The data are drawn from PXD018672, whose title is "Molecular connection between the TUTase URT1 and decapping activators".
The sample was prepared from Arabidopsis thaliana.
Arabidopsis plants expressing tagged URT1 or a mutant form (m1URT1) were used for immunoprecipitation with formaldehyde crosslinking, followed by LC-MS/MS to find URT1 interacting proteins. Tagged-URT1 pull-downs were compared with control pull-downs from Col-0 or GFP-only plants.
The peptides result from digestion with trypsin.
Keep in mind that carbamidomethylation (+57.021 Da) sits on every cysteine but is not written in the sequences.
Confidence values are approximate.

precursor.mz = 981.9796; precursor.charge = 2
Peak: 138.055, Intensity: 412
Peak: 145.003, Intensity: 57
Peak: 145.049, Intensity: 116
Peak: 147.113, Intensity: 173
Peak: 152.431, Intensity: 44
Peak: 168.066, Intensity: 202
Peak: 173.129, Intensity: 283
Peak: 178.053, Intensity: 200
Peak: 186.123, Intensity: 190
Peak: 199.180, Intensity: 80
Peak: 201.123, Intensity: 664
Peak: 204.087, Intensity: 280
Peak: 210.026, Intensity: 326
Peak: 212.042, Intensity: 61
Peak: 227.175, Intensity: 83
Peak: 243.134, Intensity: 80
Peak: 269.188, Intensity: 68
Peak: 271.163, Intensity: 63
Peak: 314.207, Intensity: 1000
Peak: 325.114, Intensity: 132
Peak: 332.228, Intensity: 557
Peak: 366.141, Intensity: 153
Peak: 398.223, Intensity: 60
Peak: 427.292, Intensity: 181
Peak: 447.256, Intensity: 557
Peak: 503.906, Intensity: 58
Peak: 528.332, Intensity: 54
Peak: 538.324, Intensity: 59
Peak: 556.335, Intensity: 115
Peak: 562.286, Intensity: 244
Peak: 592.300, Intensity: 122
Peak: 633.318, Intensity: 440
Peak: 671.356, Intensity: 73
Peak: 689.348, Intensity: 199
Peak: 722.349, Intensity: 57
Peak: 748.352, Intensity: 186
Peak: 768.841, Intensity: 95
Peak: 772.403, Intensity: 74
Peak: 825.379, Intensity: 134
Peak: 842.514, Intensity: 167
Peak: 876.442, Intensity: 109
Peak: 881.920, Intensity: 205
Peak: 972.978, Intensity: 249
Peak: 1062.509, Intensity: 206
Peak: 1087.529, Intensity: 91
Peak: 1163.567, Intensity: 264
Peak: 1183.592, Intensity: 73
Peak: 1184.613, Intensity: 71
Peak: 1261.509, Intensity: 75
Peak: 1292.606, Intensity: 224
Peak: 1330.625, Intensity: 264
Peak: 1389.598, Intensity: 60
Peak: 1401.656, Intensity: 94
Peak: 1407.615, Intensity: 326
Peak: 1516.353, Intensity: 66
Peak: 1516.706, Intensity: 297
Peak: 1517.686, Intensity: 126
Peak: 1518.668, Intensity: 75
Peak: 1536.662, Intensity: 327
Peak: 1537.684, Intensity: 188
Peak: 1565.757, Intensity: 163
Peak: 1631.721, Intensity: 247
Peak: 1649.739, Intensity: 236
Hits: {"SLLLEDETGEKDAN[+0.9840]DGKK": 0.99}
PTMs: deamidation on N14 | Calculated monoisotopic mass: 1961.9429 Da | Error: +0.9 ppm | Share of listed intensity explained: 70% | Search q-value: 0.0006 | Stretches of unproven order: S1-L2, G9-E10, G16-K17
Interpreted peaks:
Peak: 138.055, Intensity: 412 unknown
Peak: 145.003, Intensity: 57 unknown
Peak: 145.049, Intensity: 116 unknown
Peak: 147.113, Intensity: 173 y1
Peak: 152.431, Intensity: 44 unknown
Peak: 168.066, Intensity: 202 unknown
Peak: 173.129, Intensity: 283 a2
Peak: 178.053, Intensity: 200 unknown
Peak: 186.123, Intensity: 190 internal GK
Peak: 199.180, Intensity: 80 internal LL-CO
Peak: 201.123, Intensity: 664 b2
Peak: 204.087, Intensity: 280 unknown
Peak: 210.026, Intensity: 326 unknown
Peak: 212.042, Intensity: 61 unknown
Peak: 227.175, Intensity: 83 internal LL
Peak: 243.134, Intensity: 80 internal LE
Peak: 269.188, Intensity: 68 unknown
Peak: 271.163, Intensity: 63 unknown
Peak: 314.207, Intensity: 1000 b3
Peak: 325.114, Intensity: 132 unknown
Peak: 332.228, Intensity: 557 y3
Peak: 366.141, Intensity: 153 unknown
Peak: 398.223, Intensity: 60 unknown
Peak: 427.292, Intensity: 181 b4
Peak: 447.256, Intensity: 557 y4
Peak: 503.906, Intensity: 58 unknown
Peak: 528.332, Intensity: 54 unknown
Peak: 538.324, Intensity: 59 b5-H2O
Peak: 556.335, Intensity: 115 b5
Peak: 562.286, Intensity: 244 y5
Peak: 592.300, Intensity: 122 unknown
Peak: 633.318, Intensity: 440 y6
Peak: 671.356, Intensity: 73 b6
Peak: 689.348, Intensity: 199 unknown
Peak: 722.349, Intensity: 57 unknown
Peak: 748.352, Intensity: 186 y7
Peak: 768.841, Intensity: 95 y14 2+
Peak: 772.403, Intensity: 74 unknown
Peak: 825.379, Intensity: 134 y15 2+
Peak: 842.514, Intensity: 167 unknown
Peak: 876.442, Intensity: 109 y8
Peak: 881.920, Intensity: 205 y16 2+
Peak: 972.978, Intensity: 249 prec-H2O 2+
Peak: 1062.509, Intensity: 206 y10
Peak: 1087.529, Intensity: 91 b10
Peak: 1163.567, Intensity: 264 y11
Peak: 1183.592, Intensity: 73 unknown
Peak: 1184.613, Intensity: 71 unknown
Peak: 1261.509, Intensity: 75 unknown
Peak: 1292.606, Intensity: 224 y12
Peak: 1330.625, Intensity: 264 b12
Peak: 1389.598, Intensity: 60 y13-H2O
Peak: 1401.656, Intensity: 94 b13
Peak: 1407.615, Intensity: 326 y13
Peak: 1516.353, Intensity: 66 unknown
Peak: 1516.706, Intensity: 297 b14
Peak: 1517.686, Intensity: 126 unknown
Peak: 1518.668, Intensity: 75 y14-H2O
Peak: 1536.662, Intensity: 327 y14
Peak: 1537.684, Intensity: 188 unknown
Peak: 1565.757, Intensity: 163 unknown
Peak: 1631.721, Intensity: 247 b15
Peak: 1649.739, Intensity: 236 y15